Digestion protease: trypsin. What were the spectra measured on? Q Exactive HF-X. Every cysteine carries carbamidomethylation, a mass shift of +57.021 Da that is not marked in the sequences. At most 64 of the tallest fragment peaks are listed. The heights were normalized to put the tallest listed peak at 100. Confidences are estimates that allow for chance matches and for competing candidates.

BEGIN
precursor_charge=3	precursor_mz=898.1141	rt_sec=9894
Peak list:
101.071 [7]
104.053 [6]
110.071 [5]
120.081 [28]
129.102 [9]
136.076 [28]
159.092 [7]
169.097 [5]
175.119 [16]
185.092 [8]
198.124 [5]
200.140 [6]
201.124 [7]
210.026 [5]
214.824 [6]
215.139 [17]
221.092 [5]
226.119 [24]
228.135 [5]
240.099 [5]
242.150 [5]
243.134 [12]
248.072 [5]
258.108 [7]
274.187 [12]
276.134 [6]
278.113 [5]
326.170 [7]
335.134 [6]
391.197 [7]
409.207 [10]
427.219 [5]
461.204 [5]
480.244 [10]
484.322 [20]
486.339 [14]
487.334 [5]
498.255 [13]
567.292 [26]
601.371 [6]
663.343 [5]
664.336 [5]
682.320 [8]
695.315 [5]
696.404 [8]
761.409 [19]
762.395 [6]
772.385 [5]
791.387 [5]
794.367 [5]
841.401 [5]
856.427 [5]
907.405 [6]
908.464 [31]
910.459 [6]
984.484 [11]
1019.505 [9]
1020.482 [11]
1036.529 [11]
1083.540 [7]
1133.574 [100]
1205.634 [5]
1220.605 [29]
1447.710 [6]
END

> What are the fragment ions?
[(175.119, "y1 +R"), (274.187, "y2 +V"), (486.339, "y4 +LV"), (601.371, "y5 +D"), (761.409, "y6 +C"), (908.464, "y7 +F"), (1036.529, "y8 +Q"), (1133.574, "y9 +P"), (567.292, "y9^2"), (1220.605, "y10 +S"), (243.134, "b2 +EL"), (663.343, "b6"), (791.387, "b7 +Q"), (1019.505, "y8-NH3"), (326.170, "b3-H2O"), (427.219, "b4-H2O"), (498.255, "b5-H2O"), (215.139, "a2"), (185.092, "int(SP)"), (198.124, "int(PQ-CO)"), (200.140, "int(NL-CO)"), (201.124, "int(LS)"), (221.092, "int(GY)"), (226.119, "int(PQ)"), (228.135, "int(NL)"), (276.134, "int(FQ)"), (278.113, "int(YN)"), (335.134, "int(GYN)"), (391.197, "int(YNL)"), (101.071, "immonium Q"), (120.081, "immonium F"), (136.076, "immonium Y")]

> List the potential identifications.
1. ELTTAFQSFGYNLSPQFCDLVVR (90%)

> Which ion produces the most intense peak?
The peak at m/z 1133.574 is y9: the last 9 residues (PQFCDLVVR), charge 1+.

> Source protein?
Peflin (DPMN_024587, A0A9D4LMS8, Dreissena polymorpha), residues 219 to 241.

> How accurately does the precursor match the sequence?
A theoretical m/z of 898.1074 puts the error at +7.5 ppm.